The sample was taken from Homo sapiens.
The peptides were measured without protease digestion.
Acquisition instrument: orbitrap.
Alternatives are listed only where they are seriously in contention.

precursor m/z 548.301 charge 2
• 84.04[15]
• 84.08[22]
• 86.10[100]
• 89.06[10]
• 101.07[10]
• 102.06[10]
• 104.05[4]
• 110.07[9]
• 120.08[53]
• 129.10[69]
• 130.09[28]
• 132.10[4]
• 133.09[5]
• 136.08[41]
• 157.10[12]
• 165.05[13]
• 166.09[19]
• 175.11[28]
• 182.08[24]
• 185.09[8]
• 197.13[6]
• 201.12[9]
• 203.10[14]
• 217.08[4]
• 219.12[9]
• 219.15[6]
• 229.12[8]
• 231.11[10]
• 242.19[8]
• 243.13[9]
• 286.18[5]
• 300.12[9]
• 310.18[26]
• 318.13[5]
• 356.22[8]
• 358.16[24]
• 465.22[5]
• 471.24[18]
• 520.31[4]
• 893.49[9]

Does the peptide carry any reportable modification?
No modifications to list.

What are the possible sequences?
TTDLELIKY, very strong

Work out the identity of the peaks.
{"Imm-L/I": 86.10, "Imm-Y": 136.08, "a2": 175.11, "y2": 310.18, "y1": 182.08, "int DLE": 358.16, "Imm-K-NH3": 84.08, "int DLEL": 471.24, "Imm-E-H2O": 84.04, "b2": 203.10, "Imm-E": 102.06, "b3-H2O": 300.12, "y7": 893.49, "b2-H2O": 185.09, "int LEL": 356.22, "b3": 318.13}

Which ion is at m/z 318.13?
Ion b3 is the peak at m/z 318.13: the first 3 residues (TTD), charge 1+.